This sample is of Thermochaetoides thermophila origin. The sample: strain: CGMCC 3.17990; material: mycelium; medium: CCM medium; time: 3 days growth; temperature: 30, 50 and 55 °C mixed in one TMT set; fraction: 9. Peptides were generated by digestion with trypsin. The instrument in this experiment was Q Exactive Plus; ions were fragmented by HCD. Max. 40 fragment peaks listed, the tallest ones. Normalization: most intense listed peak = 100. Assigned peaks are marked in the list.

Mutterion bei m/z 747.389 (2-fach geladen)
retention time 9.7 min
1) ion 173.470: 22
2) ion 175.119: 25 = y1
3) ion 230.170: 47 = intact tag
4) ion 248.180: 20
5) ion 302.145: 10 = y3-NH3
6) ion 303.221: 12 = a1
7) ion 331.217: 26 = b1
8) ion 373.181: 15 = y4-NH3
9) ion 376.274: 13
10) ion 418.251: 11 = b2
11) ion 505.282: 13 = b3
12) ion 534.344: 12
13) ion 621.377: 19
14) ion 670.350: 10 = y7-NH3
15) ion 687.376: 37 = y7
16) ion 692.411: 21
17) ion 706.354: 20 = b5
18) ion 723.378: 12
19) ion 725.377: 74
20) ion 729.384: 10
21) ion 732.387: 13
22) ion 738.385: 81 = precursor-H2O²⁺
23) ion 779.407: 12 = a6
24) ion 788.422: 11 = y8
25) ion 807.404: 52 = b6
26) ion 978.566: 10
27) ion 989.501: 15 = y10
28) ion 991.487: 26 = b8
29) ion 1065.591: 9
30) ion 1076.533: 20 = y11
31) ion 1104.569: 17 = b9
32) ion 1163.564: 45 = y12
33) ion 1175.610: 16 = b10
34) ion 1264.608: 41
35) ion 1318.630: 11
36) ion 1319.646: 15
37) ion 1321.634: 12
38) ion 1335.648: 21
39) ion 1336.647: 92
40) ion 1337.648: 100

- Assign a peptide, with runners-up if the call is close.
  #1 [+229.1629]-TSSSNTPSIAGSR, probability 99%

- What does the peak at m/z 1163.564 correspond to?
  The peak at m/z 1163.564 comes from y12, that is, the last 12 residues (SSSNTPSIAGSR), charge 1+.

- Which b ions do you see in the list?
  b1, b2, b3, b5, b6, b8, b9 and b10.

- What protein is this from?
  Putative oxysterol-binding protein (CTHT_0014900, G0S1U9, Chaetomium thermophilum), residues 83 to 95.

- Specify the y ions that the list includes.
  y1, y7, y8, y10, y11 and y12.